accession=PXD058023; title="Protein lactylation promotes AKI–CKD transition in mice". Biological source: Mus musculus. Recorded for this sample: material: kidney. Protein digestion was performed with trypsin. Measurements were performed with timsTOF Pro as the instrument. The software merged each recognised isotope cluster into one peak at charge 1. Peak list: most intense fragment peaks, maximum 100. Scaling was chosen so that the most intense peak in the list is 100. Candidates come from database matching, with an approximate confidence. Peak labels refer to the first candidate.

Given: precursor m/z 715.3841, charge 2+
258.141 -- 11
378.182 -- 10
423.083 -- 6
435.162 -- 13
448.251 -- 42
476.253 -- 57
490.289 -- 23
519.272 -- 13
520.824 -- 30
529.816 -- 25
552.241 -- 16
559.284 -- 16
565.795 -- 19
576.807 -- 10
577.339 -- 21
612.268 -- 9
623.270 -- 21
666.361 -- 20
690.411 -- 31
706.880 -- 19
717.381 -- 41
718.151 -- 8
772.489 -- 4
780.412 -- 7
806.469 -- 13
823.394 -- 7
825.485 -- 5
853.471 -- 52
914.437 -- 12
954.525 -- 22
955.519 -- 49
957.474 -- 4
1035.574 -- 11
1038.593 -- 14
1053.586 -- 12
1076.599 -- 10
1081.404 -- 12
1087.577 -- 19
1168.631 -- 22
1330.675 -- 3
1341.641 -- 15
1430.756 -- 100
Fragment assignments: 476.253 is b4+, 490.289 is y3+, 559.284 is b5-H2O+, 690.411 is y5+, 706.880 is p-NH3++, 823.394 is b7-H2O+, 853.471 is y6+, 954.525 is y7+, 1035.574 is y8-H2O+, 1053.586 is y8+
Peptide call: VYNVTYTVK[hydroxyisobutyryl]EK
Confidence in the match: strong, 85%
Other contenders: nothing close
Formula: C66H104N14O21
Monoisotopic mass: 1428.7500 Da
Share of listed intensity explained: 29%
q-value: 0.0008
Protein: Filamin-C (Flnc, Q8VHX6)
Observed mass: 1428.754 Da
Order not shown by the fragments: V1-N3, T7-V8, K9-K11